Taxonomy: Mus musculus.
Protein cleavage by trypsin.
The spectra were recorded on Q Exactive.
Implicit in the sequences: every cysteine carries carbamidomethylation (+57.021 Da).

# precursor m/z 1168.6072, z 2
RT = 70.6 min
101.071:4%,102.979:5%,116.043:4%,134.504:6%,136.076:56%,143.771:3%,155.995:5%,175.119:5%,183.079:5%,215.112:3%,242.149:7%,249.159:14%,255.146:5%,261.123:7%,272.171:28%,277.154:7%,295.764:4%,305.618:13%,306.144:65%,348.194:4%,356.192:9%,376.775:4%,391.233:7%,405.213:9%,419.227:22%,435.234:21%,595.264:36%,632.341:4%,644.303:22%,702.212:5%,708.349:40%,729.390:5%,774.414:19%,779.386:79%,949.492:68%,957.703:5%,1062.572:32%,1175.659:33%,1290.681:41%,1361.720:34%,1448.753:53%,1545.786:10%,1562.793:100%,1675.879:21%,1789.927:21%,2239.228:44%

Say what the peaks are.
175.119 y1 +R; 272.171 y2 +P; 435.234 y3 +Y; 595.264 y4 +C; 708.349 y5 +L; 779.386 y6 +A; 949.492 y7 +K[Acetyl]; 1062.572 y8 +L; 1175.659 y9 +L; 1290.681 y10 +D; 1361.720 y11 +A; 1448.753 y12 +S; 1562.793 y13 +N; 1675.879 y14 +L; 1789.927 y15 +N; 306.144 b3 +AAY; 419.227 b4 +L; 774.414 b7 +QNL; 255.146 y2-NH3; 644.303 b6-NH3; 391.233 a4; 242.149 internal LQ; 249.159 internal YL-CO; 261.123 internal YP; 277.154 internal YL; 348.194 internal AYL; 356.192 internal LQN; 405.213 internal YLQ; 101.071 imm(Q); 136.076 imm(Y)

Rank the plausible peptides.
AAYLQNLNSADLLK[Acetyl]ALCYPR
Assignment confidence: 99%

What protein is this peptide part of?
Myosin-1 (Myh1, Q5SX40), residues 387 to 406.

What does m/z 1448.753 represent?
Ion y12 is the peak at m/z 1448.753: the last 12 residues (SADLLKALCYPR), charge 1+.

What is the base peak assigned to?
The peak at m/z 1562.793 is y13: the last 13 residues (NSADLLKALCYPR), charge 1+.

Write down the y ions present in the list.
y1, y2, y3, y4, y5, y6, y7, y8, y9, y10, y11, y12, y13, y14 and y15.